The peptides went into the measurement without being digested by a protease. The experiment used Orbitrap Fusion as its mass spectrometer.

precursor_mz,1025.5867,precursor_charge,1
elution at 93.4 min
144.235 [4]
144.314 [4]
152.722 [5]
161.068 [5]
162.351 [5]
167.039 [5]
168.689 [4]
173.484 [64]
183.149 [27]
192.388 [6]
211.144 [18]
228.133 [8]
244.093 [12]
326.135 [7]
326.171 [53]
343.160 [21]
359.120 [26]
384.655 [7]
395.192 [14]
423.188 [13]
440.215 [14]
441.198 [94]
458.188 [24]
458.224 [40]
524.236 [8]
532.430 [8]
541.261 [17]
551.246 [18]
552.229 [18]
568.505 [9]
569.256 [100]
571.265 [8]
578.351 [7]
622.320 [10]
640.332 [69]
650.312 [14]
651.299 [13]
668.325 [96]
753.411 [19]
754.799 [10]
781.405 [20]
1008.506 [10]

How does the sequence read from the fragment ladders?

From precursor m/z 1025.5867 and charge 1+, the neutral mass comes to 1024.579 Da.

Beginning at a proton (1.007), read the b ions from the N-terminus:
b2 211.144: +210.137 = possibly L/I + P
b3 326.171: +115.027 = D
b4 441.198: +115.027 = D
b5 569.256: +128.058 = Q
b6 668.325: +99.069 = V
b7 781.405: +113.080 = L/I
Mass difference, last b ion to MH+ minus H2O: 226.17 = perhaps L/I + L/I

Together the steps give (210.137 Da)DDQVL(226.17 Da), with each open stretch written as its mass. Leu and Ile weigh the same, so both are written L.

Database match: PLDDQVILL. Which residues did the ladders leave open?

210.137 Da is PL, whose residues add up to 210.137.
226.17 Da is LL, whose residues add up to 226.168.
The peptide's calculated mass is 1024.580 Da.

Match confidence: near certain, 99%
Identified fragments:
183.149,a2
211.144,b2
228.133,int(QV)
244.093,int(DQ)
326.171,b3
343.160,int(DQV)
359.120,int(DDQ)
423.188,b4-H2O
441.198,b4
458.188,int(DDQV)
541.261,a5
551.246,b5-H2O
552.229,b5-NH3
569.256,b5
640.332,a6
650.312,b6-H2O
651.299,b6-NH3
668.325,b6
753.411,a7
781.405,b7